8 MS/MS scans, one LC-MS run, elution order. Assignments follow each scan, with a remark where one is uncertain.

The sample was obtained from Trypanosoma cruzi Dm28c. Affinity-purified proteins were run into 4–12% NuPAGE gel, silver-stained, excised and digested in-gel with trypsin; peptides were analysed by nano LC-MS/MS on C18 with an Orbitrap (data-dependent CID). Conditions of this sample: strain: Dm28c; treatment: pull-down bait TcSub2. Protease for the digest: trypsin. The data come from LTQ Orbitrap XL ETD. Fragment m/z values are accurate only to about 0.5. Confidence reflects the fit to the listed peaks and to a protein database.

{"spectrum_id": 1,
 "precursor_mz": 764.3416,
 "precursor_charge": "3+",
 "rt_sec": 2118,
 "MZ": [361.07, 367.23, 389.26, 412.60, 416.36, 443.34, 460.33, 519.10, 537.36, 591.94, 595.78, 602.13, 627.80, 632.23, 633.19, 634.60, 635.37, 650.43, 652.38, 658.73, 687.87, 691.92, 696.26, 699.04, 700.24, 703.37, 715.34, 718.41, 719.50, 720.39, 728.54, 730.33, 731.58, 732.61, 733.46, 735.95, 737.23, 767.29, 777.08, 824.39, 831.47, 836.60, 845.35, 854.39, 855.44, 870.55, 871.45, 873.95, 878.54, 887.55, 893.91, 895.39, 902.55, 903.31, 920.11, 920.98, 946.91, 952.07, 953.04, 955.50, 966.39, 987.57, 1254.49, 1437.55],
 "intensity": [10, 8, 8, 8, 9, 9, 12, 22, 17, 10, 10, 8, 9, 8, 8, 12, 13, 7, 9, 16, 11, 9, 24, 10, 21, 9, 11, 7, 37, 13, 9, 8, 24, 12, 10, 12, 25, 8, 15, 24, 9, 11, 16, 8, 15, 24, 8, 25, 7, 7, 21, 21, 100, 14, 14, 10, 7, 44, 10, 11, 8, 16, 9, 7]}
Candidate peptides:
* FGLAVGGHN(deam)GNGGDAAAGDDSM(ox)RK (prob. 0.95)
Modified residues: deamidation on N9 and oxidation on M22
Explained intensity: 46%
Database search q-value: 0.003
Peak labels:
537.36	y4
652.38	y5
767.29	y6
824.39	y7
412.60	y7 2+
895.39	y8
966.39	y9
1437.55	y15
719.50	y15 2+
777.08	y16 2+
845.35	y17 2+
873.95	y18 2+
902.55	y19 2+
952.07	y20 2+
987.57	y21 2+
389.26	b4
854.39	b9
1254.49	b14
627.80	b14 2+
699.04	b16 2+
460.33	a5
602.13	y19 3+ or b7
635.37	y5-NH3 or y20 3+

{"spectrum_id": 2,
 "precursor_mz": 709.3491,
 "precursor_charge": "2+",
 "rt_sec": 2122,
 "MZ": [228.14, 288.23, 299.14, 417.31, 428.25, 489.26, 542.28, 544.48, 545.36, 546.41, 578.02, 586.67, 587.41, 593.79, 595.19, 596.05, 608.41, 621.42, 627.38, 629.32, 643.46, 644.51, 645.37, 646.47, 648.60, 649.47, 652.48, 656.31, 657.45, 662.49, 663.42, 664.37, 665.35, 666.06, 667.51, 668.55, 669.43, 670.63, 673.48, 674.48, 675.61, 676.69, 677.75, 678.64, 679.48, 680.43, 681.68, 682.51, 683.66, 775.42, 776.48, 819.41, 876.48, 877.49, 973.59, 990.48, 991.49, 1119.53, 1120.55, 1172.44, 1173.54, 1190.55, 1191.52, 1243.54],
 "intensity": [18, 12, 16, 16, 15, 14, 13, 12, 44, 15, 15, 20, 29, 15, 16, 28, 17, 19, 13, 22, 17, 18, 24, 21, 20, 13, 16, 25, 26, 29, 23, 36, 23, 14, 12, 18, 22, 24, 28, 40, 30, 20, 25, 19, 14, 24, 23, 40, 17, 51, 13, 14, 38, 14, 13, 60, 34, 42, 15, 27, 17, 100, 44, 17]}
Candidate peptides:
* NIAENTTEQQ(deam)LR (prob. 0.85)
* NIAENTTEQ(deam)QLR (prob. 0.10)
Modified residues: deamidation on Q10
Explained intensity: 46%
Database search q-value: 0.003
Source protein: RRM domain-containing protein (TCDM_05498, V5BN95)
Protein's organism: Trypanosoma cruzi
Peak labels, assuming the first:
288.23	y2
417.31	y3
545.36	y4
674.48	y5
775.42	y6
876.48	y7
990.48	y8
1119.53	y9
1190.55	y10
596.05	y10 2+
652.48	y11 2+
228.14	b2
299.14	b3
428.25	b4
542.28	b5
1243.54	b11
656.31	y5-H2O
643.46	b6 or y11-H2O 2+
546.41	y4 13C
776.48	y6 13C
877.49	y7 13C
991.49	y8 13C
1120.55	y9 13C
1191.52	y10 13C

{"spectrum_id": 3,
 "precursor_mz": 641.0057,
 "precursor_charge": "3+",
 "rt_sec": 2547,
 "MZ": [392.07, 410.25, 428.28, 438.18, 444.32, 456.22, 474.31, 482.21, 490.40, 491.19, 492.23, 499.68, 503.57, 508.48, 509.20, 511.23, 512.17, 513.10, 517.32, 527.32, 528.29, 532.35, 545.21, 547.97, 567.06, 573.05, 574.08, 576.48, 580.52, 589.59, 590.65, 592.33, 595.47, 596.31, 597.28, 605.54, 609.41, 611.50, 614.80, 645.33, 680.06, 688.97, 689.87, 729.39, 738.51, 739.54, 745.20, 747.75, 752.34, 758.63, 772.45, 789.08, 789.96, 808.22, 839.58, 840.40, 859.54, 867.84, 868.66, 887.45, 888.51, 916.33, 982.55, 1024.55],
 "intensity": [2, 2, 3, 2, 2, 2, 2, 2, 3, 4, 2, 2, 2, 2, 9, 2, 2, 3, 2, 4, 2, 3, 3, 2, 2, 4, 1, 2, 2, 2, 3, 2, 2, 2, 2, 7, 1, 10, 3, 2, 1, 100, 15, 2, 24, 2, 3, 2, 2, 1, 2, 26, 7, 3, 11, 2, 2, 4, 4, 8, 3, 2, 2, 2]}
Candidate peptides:
* AN(deam)GTTVPVGVHPSNVEITK (prob. 0.90)
Modified residues: deamidation on N2
Explained intensity: 59%
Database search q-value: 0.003
Source protein: Putative 60S ribosomal protein L26 (C3747_11g201c, A0A2V2W0X2)
Protein's organism: Trypanosoma cruzi
Peak labels:
490.40	y4
887.45	y8
1024.55	y9
688.97	y13 2+
738.51	y14 2+
789.08	y15 2+
839.58	y16 2+
545.21	b6
611.50	y18-H2O 3+
509.20	b11-NH3 2+ or b11-H2O 2+
888.51	y8 13C

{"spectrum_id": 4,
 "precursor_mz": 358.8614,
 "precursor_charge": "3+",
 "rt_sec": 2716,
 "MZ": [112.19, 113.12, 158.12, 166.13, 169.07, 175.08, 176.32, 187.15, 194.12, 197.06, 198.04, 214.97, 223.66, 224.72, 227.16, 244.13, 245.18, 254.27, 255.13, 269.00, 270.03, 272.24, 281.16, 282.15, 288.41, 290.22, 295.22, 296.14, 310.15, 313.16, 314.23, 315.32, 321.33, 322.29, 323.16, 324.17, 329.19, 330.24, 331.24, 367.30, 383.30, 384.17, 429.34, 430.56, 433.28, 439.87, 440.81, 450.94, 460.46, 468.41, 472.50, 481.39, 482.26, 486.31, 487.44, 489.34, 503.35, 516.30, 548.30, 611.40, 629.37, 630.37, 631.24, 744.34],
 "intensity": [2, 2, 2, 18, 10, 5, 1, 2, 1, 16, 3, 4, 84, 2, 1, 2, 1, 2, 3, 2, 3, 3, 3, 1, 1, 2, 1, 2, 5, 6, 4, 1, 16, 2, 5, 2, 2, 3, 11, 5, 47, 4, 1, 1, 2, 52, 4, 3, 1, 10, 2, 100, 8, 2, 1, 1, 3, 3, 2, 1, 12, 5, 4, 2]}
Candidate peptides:
* (+26)-LGIGFDDRR (prob. 0.45)
* (+26)-LGLGFDDRR (prob. 0.45)
Peak labels, assuming the first:
175.08	y1
331.24	y2
166.13	y2 2+
223.66	y3 2+
281.16	y4 2+
383.30	y6 2+
439.87	y7 2+
468.41	y8 2+
197.06	b2
310.15	b3
367.30	b4
629.37	b6
450.94	b8 2+
313.16	y2-H2O
112.19	a1
169.07	a2
630.37	b6 13C

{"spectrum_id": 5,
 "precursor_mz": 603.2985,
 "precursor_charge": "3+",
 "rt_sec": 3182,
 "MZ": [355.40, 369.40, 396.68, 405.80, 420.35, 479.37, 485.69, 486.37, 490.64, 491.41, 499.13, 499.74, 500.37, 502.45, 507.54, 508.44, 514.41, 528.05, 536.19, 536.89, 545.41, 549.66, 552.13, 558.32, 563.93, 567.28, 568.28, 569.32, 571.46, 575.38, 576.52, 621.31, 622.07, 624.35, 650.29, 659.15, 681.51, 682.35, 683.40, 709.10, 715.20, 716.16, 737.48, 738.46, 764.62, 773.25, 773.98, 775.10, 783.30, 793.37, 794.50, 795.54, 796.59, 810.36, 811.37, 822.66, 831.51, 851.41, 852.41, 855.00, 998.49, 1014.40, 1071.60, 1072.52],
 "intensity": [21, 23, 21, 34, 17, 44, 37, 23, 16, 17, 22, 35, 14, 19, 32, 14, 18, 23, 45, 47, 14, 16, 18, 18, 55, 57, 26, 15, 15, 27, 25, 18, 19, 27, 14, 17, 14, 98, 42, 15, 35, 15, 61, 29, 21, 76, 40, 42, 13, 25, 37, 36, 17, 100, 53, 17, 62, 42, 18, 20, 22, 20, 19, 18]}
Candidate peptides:
* GTHSAVALGGFQDFC(cam)LK (prob. 0.99)
Modified residues: carbamidomethylation on C15
Explained intensity: 55%
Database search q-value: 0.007
Source protein: RNA helicase (TCDM_04204, V5B1V6)
Protein's organism: Trypanosoma cruzi
Peak labels:
420.35	y3
567.28	y4
682.35	y5
810.36	y6
405.80	y6 2+
479.37	y7 2+
1014.40	y8
1071.60	y9
536.19	y9 2+
624.35	b7
737.48	b8
369.40	b8 2+
794.50	b9
851.41	b10
998.49	b11
499.74	b11 2+
563.93	b12 2+
621.31	b13 2+
775.10	b15 2+
831.51	b16 2+
793.37	y6-NH3
568.28	y4 13C
683.40	y5 13C
738.46	b8 13C
811.37	y6 13C
852.41	b10 13C

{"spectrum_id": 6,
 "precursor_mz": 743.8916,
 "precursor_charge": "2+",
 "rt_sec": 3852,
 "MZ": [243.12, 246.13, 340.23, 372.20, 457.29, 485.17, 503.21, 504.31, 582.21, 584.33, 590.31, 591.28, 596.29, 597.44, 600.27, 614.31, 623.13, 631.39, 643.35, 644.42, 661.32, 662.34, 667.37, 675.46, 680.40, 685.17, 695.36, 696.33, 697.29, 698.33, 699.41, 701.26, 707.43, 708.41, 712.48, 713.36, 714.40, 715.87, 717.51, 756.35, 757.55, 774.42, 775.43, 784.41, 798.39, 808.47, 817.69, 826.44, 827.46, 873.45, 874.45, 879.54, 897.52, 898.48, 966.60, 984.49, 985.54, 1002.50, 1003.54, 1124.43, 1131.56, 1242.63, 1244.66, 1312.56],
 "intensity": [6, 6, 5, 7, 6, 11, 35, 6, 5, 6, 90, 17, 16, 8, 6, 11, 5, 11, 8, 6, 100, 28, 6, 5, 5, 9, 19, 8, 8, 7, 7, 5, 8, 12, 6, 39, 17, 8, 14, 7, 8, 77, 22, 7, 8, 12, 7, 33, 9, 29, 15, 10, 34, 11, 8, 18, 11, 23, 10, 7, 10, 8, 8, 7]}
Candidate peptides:
* EILEEVLASS(fo)AAAR (prob. 0.80)
Peak labels:
246.13	y2
503.21	y5
590.31	y6
661.32	y7
774.42	y8
873.45	y9
1002.50	y10
1131.56	y11
1244.66	y12
243.12	b2
485.17	b4
614.31	b5
713.36	b6
826.44	b7
897.52	b8
984.49	b9
1312.56	b13
643.35	y7-H2O
756.35	y8-H2O
596.29	b5-H2O
695.36	b6-H2O
808.47	b7-H2O
879.54	b8-H2O
966.60	b9-H2O
457.29	a4
504.31	y5 13C
591.28	y6 13C
597.44	b5-H2O 13C
662.34	y7 13C
714.40	b6 13C
775.43	y8 13C
827.46	b7 13C
874.45	y9 13C
898.48	b8 13C
985.54	b9 13C
1003.54	y10 13C

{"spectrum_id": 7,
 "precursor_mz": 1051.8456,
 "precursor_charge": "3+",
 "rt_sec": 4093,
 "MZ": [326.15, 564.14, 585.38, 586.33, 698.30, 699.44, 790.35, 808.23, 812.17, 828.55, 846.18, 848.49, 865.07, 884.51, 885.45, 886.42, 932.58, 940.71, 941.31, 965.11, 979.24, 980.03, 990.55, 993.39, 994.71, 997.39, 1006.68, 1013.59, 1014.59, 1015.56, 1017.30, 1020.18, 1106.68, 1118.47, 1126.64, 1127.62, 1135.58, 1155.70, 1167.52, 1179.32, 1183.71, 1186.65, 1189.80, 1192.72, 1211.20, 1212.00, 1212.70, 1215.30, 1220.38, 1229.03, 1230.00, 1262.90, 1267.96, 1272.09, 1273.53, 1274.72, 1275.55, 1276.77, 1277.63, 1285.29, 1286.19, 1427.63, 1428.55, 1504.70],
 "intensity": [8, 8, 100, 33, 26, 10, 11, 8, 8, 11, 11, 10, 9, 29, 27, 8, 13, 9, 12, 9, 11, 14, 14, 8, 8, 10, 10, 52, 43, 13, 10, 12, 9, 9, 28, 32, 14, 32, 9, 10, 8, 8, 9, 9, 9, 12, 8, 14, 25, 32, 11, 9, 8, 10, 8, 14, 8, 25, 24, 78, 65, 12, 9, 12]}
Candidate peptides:
* EVDEQMLNVQNKN(deam)SSYFIEWIPNNIK (prob. 0.45)
* EVDEQ(deam)MLNVQNKNSSYFIEWIPNNIK (prob. 0.15)
* EVDEQMLNVQN(deam)KNSSYFIEWIPNNIK (prob. 0.15)
Peak labels, assuming the first:
585.38	y5
698.30	y6
884.51	y7
1013.59	y8
1126.64	y9
564.14	y9 2+
1212.00	y20 2+
808.23	y20 3+
1186.65	b10
1135.58	b19 2+
1229.03	b20 2+
1285.29	b21 2+
326.15	b3-H2O
586.33	y5 13C
699.44	y6 13C

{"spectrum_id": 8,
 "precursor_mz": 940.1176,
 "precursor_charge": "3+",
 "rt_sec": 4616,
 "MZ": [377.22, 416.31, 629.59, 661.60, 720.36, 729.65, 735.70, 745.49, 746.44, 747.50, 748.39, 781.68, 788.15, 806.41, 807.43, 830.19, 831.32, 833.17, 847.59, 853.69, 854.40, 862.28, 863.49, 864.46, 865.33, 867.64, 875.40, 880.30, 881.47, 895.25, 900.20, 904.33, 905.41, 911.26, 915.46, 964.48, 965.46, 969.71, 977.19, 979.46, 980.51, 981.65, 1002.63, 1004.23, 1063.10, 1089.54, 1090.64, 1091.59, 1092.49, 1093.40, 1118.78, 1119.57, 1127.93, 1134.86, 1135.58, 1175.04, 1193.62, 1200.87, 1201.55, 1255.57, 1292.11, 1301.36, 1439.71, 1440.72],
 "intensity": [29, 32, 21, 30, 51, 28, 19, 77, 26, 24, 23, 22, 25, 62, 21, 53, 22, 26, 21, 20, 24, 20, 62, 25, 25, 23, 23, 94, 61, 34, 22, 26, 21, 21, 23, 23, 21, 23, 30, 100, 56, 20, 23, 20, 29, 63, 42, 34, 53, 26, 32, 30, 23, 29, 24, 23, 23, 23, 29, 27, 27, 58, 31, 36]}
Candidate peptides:
* YDTAIETAVQYALGQTLVC(cam)NGMAEAK via the M+1 peak (prob. 0.65)
* YDTAIETAVQ(deam)YALGQTLVC(cam)NGMAEAK (prob. 0.15)
* YDTAIETAVQYALGQTLVC(cam)N(deam)GMAEAK (prob. 0.05)
Source protein: Structural maintenance of chromosomes protein (TCDM_00137, V5BY13)
Protein's organism: Trypanosoma cruzi
Peak labels, assuming the first:
720.36	y7
880.30	y8
979.46	y9
1193.62	y11
661.60	y12 2+
977.19	y18 2+
1063.10	y20 2+
1127.93	y21 2+
865.33	b8
964.48	b9
1255.57	b11
1439.71	b13
969.71	b18 2+
1200.87	b22 2+
1175.04	y22-H2O 2+
854.40	b16-H2O 2+ or y16-H2O 2+
863.49	y16 2+ or b16 2+
1092.49	y10 or b10
881.47	y8 13C
980.51	y9 13C